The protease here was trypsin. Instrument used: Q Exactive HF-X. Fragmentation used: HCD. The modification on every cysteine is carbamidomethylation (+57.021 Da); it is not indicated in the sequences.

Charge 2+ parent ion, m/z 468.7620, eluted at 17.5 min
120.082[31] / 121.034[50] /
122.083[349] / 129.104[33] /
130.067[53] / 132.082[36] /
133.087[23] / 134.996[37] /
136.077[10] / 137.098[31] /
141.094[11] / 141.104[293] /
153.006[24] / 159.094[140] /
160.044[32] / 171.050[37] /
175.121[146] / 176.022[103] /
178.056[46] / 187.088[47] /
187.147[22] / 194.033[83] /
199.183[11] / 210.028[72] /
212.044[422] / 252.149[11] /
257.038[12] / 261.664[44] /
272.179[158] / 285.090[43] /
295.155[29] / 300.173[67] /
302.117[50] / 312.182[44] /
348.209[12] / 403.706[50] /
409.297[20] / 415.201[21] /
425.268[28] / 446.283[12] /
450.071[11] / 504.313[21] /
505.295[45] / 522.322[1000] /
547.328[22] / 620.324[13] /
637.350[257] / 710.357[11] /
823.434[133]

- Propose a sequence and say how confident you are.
  IWDPIHR
Confidence: probable, 90%
Runners-up: -

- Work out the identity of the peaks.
  159.094 [imm W] | 175.121 [y1] | 261.664 [y4 2+] | 272.179 [a2] | 295.155 [y2-NH3] | 300.173 [b2] | 302.117 [WD internal] | 312.182 [y2] | 348.209 [PIH internal] | 403.706 [y6-NH3 2+] | 415.201 [b3] | 425.268 [y3] | 504.313 [y4-H2O] | 505.295 [y4-NH3] | 522.322 [y4] | 620.324 [y5-NH3] | 637.350 [y5] | 823.434 [y6]

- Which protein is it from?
  Tripeptidyl-peptidase 2 (Tpp2, Q64514), residues 137 to 143 (other genes whose proteins hold it: 2).